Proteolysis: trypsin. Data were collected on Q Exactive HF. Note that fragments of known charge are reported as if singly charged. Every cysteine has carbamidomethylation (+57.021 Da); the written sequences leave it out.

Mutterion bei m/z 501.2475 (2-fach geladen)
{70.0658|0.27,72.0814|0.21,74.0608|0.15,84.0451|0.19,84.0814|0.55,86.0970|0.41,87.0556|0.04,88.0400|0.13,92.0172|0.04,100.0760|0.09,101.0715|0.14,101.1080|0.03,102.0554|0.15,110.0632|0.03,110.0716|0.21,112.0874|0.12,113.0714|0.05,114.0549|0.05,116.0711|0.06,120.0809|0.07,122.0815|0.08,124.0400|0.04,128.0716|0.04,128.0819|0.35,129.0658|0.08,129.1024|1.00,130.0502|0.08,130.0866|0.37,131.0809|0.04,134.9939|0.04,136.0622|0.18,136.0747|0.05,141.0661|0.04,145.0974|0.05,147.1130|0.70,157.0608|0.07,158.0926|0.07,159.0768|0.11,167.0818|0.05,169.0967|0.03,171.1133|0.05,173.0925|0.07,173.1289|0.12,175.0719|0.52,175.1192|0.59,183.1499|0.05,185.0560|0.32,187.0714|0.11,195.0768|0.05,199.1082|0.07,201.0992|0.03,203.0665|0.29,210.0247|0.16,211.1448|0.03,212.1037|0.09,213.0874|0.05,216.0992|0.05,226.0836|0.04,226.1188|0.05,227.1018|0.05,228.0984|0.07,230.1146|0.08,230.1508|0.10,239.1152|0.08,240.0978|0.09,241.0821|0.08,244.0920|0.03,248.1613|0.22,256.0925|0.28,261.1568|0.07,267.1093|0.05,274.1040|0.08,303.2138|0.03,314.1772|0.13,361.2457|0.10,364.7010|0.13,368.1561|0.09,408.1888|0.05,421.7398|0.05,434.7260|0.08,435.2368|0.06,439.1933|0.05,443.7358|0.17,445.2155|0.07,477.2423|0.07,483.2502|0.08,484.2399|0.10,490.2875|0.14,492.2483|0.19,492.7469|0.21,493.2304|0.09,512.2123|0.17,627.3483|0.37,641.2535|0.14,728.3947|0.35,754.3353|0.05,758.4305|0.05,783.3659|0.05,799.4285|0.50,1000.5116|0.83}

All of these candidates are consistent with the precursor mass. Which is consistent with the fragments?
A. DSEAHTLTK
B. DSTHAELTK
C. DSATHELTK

C, that is, DSATHELTK. Matched ions (b and y): 8 for A, 10 for B and 15 for C.

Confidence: confident, 99%
Fragment annotation: 147.1130: y1, 248.1613: y2, 361.2457: y3, 490.2875: y4, 627.3483: y5, 314.1772: y5(2+), 728.3947: y6, 364.7010: y6(2+), 799.4285: y7, 443.7358: y8(2+), 203.0665: b2, 274.1040: b3, 512.2123: b5, 641.2535: b6, 754.3353: b7, 129.1024: y1-H2O, 130.0866: y1-NH3, 230.1508: y2-H2O, 434.7260: y8-H2O(2+), 185.0560: b2-H2O, 256.0925: b3-H2O, 88.0400: a1, 175.0719: a2, 492.2483: p-H2O(2+), 131.0809: internal-SA-CO, 141.0661: internal-SA-H2O, 145.0974: internal-AT-CO, 159.0768: internal-SA, 173.0925: internal-AT, 239.1152: internal-TH, 267.1093: internal-HE, 368.1561: internal-THE, 439.1933: internal-ATHE, 74.0608: immonium T, 84.0451: immonium E-H2O, 84.0814: immonium K-NH3, 86.0970: immonium L/I, 101.1080: immonium K, 102.0554: immonium E, 110.0716: immonium H, 492.7469: p-H2O(2+) isotope